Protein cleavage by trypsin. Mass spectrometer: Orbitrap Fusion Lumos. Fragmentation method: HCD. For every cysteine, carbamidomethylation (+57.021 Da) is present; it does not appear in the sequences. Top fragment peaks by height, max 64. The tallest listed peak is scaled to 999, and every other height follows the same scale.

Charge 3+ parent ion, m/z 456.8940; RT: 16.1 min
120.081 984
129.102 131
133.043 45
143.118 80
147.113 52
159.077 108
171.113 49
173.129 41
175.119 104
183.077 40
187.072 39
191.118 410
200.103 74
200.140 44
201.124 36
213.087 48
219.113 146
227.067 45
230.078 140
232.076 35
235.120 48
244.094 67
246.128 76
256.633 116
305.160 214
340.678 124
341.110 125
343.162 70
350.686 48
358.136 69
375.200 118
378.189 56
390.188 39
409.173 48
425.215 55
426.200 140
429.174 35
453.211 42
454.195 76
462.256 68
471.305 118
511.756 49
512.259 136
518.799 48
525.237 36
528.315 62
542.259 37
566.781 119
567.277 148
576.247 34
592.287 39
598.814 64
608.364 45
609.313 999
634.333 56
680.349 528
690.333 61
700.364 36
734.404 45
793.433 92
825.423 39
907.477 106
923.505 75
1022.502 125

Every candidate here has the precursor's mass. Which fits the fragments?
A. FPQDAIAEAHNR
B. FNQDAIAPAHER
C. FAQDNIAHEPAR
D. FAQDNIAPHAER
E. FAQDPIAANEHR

Answer D: FAQDNIAPHAER. Match counts for b and y ions: 1 for A, 9 for B, 11 for C, 14 for D and 5 for E.

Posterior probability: 99%
Explained peaks:
120.08	immonium F
175.12	y_1
191.12	a_2
200.10	int AQ
219.11	b_2
230.08	int DN
235.12	int PH
244.09	int QD
256.63	y_4^2
305.16	y_5^2
340.68	y_6^2
343.16	int DNI
358.14	int QDN
375.20	y_3
429.17	int AQDN
511.76	y_9^2
512.26	y_4
566.78	y_10-18^2
567.28	y_10-17^2
576.25	b_5
592.29	y_5-17
609.31	y_5
680.35	y_6
793.43	y_7
907.48	y_8
1022.50	y_9